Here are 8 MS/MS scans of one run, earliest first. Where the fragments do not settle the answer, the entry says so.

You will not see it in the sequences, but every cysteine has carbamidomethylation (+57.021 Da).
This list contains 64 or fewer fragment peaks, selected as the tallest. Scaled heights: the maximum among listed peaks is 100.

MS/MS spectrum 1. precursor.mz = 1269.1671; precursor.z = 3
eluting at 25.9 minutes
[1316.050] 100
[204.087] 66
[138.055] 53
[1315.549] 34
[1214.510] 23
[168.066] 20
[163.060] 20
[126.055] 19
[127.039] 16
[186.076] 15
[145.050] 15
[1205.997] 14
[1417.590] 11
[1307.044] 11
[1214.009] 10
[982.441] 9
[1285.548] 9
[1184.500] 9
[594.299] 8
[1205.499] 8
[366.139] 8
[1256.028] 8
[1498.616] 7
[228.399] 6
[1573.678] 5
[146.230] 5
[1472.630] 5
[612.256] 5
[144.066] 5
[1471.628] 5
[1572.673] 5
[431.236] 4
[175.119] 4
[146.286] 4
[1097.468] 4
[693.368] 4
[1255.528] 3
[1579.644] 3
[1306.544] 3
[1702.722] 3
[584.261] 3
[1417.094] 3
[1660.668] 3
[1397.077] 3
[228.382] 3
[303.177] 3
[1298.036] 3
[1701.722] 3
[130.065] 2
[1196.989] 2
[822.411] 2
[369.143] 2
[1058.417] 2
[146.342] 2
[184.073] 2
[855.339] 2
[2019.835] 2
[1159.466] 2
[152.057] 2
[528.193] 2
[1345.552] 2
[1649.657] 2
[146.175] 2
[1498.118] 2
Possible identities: {"VCTNHN(HexNAc2Hex6)ETWTSDCEVYQQR": "good"}
Error: +0.6 ppm
Neutral mass: 3804.479 Da
Ions assigned: 1316.05 -> Y1²⁺ iso1, 204.09 -> HexNAc oxonium, 138.06 -> HexNAc fragment oxonium, 1315.55 -> Y1²⁺, 1214.51 -> Y0²⁺ iso1, 168.07 -> HexNAc-2H2O oxonium, 186.08 -> HexNAc-H2O oxonium, 1214.01 -> Y0²⁺, 982.44 -> y7, 1285.55 -> y10, 1184.50 -> y9, 594.30 -> y4, 366.14 -> HexHexNAc oxonium, 1573.68 -> y12 iso1, 1472.63 -> y11 iso1, 612.26 -> b5, 144.07 -> HexNAc fragment oxonium, 1471.63 -> y11, 1572.67 -> y12, 431.24 -> y3, 175.12 -> y1, 1097.47 -> y8, 693.37 -> y5, 1702.72 -> y13 iso1, 584.26 -> a5, 1417.09 -> Y2²⁺, 303.18 -> y2, 1701.72 -> y13, 822.41 -> y6, 855.34 -> b7, 528.19 -> Hex2HexNAc oxonium, 1498.12 -> Y3²⁺

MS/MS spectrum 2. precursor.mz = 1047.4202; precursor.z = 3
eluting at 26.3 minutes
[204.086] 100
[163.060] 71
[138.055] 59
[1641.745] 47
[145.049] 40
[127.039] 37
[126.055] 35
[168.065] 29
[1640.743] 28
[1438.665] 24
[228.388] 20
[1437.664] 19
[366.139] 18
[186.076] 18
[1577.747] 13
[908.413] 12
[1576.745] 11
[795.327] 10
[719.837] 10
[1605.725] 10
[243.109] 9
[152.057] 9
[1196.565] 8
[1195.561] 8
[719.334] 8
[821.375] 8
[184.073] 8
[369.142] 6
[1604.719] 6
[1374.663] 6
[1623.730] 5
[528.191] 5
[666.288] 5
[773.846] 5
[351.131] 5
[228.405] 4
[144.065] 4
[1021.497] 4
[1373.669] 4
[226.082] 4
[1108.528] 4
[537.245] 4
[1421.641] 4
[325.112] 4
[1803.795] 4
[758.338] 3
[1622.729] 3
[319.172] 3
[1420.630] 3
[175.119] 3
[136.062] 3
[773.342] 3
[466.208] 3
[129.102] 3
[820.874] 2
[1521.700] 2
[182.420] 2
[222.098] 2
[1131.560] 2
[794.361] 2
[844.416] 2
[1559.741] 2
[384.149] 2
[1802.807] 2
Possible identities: {"N(HexNAc2Hex8)QSSILEEAM(ox)GSR": "good"}
Error: +0.3 ppm
Neutral mass: 3139.239 Da
Ions assigned: 204.09 -> HexNAc oxonium, 138.06 -> HexNAc fragment oxonium, 1641.75 -> Y1 iso1, 168.07 -> HexNAc-2H2O oxonium, 1640.74 -> Y1, 1438.67 -> Y0 iso1, 1437.66 -> Y0, 366.14 -> HexHexNAc oxonium, 186.08 -> HexNAc-H2O oxonium, 908.41 -> y8, 795.33 -> y7, 719.84 -> Y0²⁺ iso1, 243.11 -> b2, 1196.57 -> y11 iso1, 1195.56 -> y11, 719.33 -> Y0²⁺, 528.19 -> Hex2HexNAc oxonium, 666.29 -> y6, 144.07 -> HexNAc fragment oxonium, 1021.50 -> y9, 226.08 -> b2-NH3, 1108.53 -> y10, 537.25 -> y5, 319.17 -> y3, 175.12 -> y1, 466.21 -> y4, 820.87 -> Y1²⁺, 1131.56 -> y11-CH4SO, 844.42 -> y8-CH4SO

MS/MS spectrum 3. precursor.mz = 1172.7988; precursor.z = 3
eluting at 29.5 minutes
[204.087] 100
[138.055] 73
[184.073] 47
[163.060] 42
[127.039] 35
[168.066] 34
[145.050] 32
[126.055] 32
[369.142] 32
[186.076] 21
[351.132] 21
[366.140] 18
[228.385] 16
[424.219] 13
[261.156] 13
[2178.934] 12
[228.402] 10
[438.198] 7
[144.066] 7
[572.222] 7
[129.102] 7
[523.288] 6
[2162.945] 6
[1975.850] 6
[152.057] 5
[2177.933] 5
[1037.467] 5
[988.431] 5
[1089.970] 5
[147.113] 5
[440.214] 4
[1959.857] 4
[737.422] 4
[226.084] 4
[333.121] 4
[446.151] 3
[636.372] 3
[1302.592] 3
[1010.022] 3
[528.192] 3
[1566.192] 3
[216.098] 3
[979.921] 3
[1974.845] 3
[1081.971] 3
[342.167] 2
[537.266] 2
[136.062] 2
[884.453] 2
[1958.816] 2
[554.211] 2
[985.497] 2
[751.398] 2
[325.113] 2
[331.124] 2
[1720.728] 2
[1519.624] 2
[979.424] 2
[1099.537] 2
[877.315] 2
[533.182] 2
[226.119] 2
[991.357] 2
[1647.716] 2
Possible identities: {"TNDDSETN(HexNAc2Hex7)NTM(ox)TLVYNK": "good"}
Error: -0.5 ppm
Neutral mass: 3515.375 Da
Ions assigned: 204.09 -> HexNAc oxonium, 138.06 -> HexNAc fragment oxonium, 168.07 -> HexNAc-2H2O oxonium, 186.08 -> HexNAc-H2O oxonium, 366.14 -> HexHexNAc oxonium, 424.22 -> y3, 261.16 -> y2, 2178.93 -> Y1, 144.07 -> HexNAc fragment oxonium, 129.10 -> y1-H2O, 523.29 -> y4, 1975.85 -> Y0, 988.43 -> Y0²⁺, 1089.97 -> Y1²⁺, 147.11 -> y1, 737.42 -> y6, 446.15 -> b4, 636.37 -> y5, 528.19 -> Hex2HexNAc oxonium, 216.10 -> b2, 884.45 -> y7, 985.50 -> y8, 331.12 -> b3, 1099.54 -> y9, 877.32 -> b8, 533.18 -> b5, 991.36 -> b9

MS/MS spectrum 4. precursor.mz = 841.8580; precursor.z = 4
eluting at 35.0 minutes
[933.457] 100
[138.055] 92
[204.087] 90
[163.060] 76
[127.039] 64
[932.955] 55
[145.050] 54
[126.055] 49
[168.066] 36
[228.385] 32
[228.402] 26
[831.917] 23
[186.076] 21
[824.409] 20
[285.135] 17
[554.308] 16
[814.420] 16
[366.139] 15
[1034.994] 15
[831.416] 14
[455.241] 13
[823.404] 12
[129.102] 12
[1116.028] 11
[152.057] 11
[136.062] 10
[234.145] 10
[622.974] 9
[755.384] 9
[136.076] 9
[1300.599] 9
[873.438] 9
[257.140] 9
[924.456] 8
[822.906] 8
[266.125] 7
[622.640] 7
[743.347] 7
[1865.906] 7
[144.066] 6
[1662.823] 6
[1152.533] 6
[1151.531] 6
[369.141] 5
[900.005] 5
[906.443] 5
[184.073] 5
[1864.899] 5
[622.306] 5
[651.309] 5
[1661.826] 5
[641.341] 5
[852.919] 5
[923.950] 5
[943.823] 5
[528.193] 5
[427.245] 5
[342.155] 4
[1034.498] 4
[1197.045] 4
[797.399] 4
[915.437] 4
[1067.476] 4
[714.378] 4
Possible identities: {"HQDLENSIVDHLN(HexNAc2Hex8)K": "good"}
Error: +1.4 ppm
Neutral mass: 3363.403 Da
Ions assigned: 933.46 -> Y1²⁺ iso1, 138.06 -> HexNAc fragment oxonium, 204.09 -> HexNAc oxonium, 932.96 -> Y1²⁺, 168.07 -> HexNAc-2H2O oxonium, 831.92 -> Y0²⁺ iso1, 186.08 -> HexNAc-H2O oxonium, 366.14 -> HexHexNAc oxonium, 831.42 -> Y0²⁺, 129.10 -> y1-H2O, 622.97 -> Y1³⁺ iso2, 266.13 -> b2, 622.64 -> Y1³⁺ iso1, 1865.91 -> Y1 iso1, 144.07 -> HexNAc fragment oxonium, 1662.82 -> Y0 iso1, 1152.53 -> b10 iso1, 1151.53 -> b10, 1864.90 -> Y1, 622.31 -> Y1³⁺, 1661.83 -> Y0, 641.34 -> y11²⁺, 528.19 -> Hex2HexNAc oxonium, 1034.50 -> Y2²⁺

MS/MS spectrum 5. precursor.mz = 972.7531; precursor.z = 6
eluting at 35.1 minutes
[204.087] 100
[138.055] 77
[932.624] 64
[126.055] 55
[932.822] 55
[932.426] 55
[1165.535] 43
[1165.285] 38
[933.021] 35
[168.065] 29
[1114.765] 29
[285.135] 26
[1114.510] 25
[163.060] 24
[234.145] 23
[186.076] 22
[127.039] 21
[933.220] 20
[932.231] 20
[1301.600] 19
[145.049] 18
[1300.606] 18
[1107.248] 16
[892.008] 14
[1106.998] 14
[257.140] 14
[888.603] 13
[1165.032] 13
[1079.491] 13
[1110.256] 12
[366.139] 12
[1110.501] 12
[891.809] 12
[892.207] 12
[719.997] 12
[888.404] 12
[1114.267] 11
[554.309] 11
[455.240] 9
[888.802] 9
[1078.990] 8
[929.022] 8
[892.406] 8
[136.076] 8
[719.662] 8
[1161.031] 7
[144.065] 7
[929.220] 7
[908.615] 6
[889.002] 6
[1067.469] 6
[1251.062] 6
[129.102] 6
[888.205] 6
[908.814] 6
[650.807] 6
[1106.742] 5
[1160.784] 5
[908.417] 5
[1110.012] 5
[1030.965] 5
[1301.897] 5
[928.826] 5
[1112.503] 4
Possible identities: unassigned
Neutral mass: 5830.475 Da

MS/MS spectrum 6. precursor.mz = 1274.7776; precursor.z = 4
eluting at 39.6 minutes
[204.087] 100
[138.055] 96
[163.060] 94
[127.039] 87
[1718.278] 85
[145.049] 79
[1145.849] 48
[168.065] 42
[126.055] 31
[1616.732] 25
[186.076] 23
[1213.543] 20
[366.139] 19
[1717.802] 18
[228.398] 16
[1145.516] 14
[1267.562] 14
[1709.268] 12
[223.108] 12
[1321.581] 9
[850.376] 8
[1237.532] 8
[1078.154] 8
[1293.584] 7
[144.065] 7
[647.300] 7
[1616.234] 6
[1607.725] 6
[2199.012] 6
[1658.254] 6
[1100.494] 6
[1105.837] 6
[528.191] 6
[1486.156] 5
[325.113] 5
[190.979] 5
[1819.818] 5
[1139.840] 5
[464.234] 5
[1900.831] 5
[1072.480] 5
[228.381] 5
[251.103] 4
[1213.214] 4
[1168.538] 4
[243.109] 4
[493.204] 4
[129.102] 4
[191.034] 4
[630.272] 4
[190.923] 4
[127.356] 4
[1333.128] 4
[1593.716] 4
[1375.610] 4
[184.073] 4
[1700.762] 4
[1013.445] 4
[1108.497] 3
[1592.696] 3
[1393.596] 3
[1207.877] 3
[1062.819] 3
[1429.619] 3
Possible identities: {"SYNQYDVEEHKQATYLLDHSYPSSDN(HexNAc2Hex9)K": "good"}
Error: +0.8 ppm
Neutral mass: 5095.081 Da
Ions assigned: 204.09 -> HexNAc oxonium, 138.06 -> HexNAc fragment oxonium, 1145.85 -> Y1³⁺ iso1, 168.07 -> HexNAc-2H2O oxonium, 186.08 -> HexNAc-H2O oxonium, 366.14 -> HexHexNAc oxonium, 1145.52 -> Y1³⁺, 223.11 -> a2, 144.07 -> HexNAc fragment oxonium, 647.30 -> y6, 1616.23 -> Y0²⁺, 528.19 -> Hex2HexNAc oxonium, 1486.16 -> b25²⁺, 251.10 -> b2, 1213.21 -> Y2³⁺, 493.20 -> b4, 129.10 -> y1-H2O, 630.27 -> y6-NH3, 1592.70 -> b13, 1393.60 -> b11

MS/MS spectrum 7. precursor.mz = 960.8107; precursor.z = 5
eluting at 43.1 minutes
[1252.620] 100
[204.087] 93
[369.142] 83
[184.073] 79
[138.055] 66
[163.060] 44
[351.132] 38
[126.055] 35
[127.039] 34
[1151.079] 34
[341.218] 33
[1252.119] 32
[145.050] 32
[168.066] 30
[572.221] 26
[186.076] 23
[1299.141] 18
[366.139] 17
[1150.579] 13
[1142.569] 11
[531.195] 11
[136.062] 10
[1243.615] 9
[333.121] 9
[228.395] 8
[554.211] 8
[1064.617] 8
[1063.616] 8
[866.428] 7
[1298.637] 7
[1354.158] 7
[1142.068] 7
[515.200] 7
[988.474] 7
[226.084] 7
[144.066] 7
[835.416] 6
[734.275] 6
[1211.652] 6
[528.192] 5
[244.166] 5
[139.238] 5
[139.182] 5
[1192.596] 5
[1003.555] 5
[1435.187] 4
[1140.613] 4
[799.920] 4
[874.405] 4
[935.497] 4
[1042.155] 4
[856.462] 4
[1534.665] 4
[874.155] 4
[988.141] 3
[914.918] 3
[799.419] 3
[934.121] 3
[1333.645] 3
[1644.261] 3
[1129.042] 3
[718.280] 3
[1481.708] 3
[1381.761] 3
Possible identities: {"STENGTLTDAVAHNAGSLTITAR with an N-glycan of about 2499 Da, composition not settled, taking the precursor as the M+1 isotope peak": "good"}
Neutral mass: 4799.017 Da
Ions assigned: 204.09 -> HexNAc oxonium, 138.06 -> HexNAc fragment oxonium, 1151.08 -> Y0²⁺ iso1, 1252.12 -> Y1²⁺, 168.07 -> HexNAc-2H2O oxonium, 186.08 -> HexNAc-H2O oxonium, 366.14 -> HexHexNAc oxonium, 1150.58 -> Y0²⁺, 144.07 -> HexNAc fragment oxonium, 1211.65 -> y12, 528.19 -> Hex2HexNAc oxonium, 1003.56 -> y10, 1140.61 -> y11, 799.92 -> y16²⁺ iso1, 799.42 -> y16²⁺, 1381.76 -> y14

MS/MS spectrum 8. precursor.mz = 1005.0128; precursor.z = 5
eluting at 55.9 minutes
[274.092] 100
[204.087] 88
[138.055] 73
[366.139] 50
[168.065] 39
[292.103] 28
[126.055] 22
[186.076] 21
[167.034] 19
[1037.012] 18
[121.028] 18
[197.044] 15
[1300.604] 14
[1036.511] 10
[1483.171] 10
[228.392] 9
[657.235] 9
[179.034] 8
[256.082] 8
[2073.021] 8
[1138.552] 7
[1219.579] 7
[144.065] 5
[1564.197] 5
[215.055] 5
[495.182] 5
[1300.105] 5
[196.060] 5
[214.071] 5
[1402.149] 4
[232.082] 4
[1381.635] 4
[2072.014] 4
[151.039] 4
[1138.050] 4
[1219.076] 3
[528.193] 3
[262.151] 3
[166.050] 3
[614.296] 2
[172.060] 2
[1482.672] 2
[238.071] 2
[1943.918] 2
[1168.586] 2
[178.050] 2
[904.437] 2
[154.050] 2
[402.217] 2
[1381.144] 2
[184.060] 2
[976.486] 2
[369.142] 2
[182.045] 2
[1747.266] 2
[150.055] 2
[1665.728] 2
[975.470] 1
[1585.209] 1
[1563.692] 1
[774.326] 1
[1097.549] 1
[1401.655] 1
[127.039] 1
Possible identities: {"KLCPDCPLLAPLN(HexNAc5Hex6NeuAc4)DSR": "good"}
Error: +0.7 ppm
Neutral mass: 5020.028 Da
Ions assigned: 274.09 -> NeuAc-H2O oxonium, 204.09 -> HexNAc oxonium, 138.06 -> HexNAc fragment oxonium, 366.14 -> HexHexNAc oxonium, 168.07 -> HexNAc-2H2O oxonium, 292.10 -> NeuAc oxonium, 186.08 -> HexNAc-H2O oxonium, 1037.01 -> Y1²⁺ iso1, 1300.60 -> Y4²⁺ iso1, 1036.51 -> Y1²⁺, 657.24 -> HexHexNAcNeuAc oxonium, 2073.02 -> Y1 iso1, 1138.55 -> Y2²⁺ iso1, 1219.58 -> Y3²⁺ iso1, 144.07 -> HexNAc fragment oxonium, 1300.11 -> Y4²⁺, 2072.01 -> Y1, 1138.05 -> Y2²⁺, 1219.08 -> Y3²⁺, 528.19 -> Hex2HexNAc oxonium, 262.15 -> y2, 614.30 -> b5, 1168.59 -> b10, 402.22 -> b3, 774.33 -> b6, 1097.55 -> b9

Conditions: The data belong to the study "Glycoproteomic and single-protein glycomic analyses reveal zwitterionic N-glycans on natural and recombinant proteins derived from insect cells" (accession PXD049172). Organisms in this study: Spodoptera frugiperda and Trichoplusia ni. Qualitative glycoproteomic survey of the native N-glycoproteome of insect cell lines used for recombinant protein production, looking for non-human glycan features such as phosphorylcholine and glucuronic acid. Whole-cell tryptic digests were enriched for glycopeptides by ion-pairing HILIC, and individual fractions were analysed by LC-MS/MS. These runs are fractions of a single pooled Sf9 sample. Conditions of this sample: strain: Sf9; material: whole cell lysate; medium: IPL-41 medium without additives; time: 4 days; extract: tryptic glycopeptides, IP-HILIC enriched; fraction: IP-HILIC fraction 37. The proteins underwent trypsin digestion. Acquired on Orbitrap Exploris 480.